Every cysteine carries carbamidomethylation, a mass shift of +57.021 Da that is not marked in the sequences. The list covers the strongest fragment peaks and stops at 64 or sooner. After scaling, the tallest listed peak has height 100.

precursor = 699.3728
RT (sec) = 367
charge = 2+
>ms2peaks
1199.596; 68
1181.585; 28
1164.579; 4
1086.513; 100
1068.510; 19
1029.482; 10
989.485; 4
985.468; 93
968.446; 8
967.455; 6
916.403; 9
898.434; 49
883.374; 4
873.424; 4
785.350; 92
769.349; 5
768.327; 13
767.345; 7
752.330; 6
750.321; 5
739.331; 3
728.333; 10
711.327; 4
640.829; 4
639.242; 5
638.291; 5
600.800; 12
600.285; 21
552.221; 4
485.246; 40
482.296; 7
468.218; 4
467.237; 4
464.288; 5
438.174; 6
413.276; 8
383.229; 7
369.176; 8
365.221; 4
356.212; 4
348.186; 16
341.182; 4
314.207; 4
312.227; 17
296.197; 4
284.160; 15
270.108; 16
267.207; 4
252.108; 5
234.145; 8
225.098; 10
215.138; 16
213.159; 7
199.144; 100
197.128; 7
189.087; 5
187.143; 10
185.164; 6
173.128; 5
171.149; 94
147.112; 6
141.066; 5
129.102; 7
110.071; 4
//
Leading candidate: VVLTSLGQDHNSK
Conf.: 99%
PTMs: none; Chemical formula: C59H100N18O21; Error: +0.0 ppm; Cleavages seen: 10 of 12; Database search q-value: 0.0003; Order taken from the database: Q8-D9
Fragment assignments:
147.11 → y1
234.15 → y2
348.19 → y3
485.25 → y4
728.33 → y6
785.35 → y7
898.43 → y8
985.47 → y9
1086.51 → y10
1199.60 → y11
199.14 → b2
312.23 → b3
413.28 → b4
129.10 → y1-H2O
467.24 → y4-H2O
468.22 → y4-NH3
767.35 → y7-H2O
768.33 → y7-NH3
967.46 → y9-H2O
968.45 → y9-NH3
1068.51 → y10-H2O
1181.59 → y11-H2O
640.83 → y12-H2O++
482.30 → b5-H2O
171.15 → a2
185.16 → internal-VL-CO
187.14 → internal-LT-CO
189.09 → internal-TS
197.13 → internal-LT-H2O
213.16 → internal-VL
215.14 → internal-LT
252.11 → internal-HN
296.20 → internal-VLT-H2O
314.21 → internal-VLT
438.17 → internal-GQDH
110.07 → Imm-H

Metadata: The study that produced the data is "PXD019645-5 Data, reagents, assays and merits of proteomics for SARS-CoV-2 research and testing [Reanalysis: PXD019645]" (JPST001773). The peptides result from digestion with trypsin. Analysis was carried out on Orbitrap Fusion Lumos.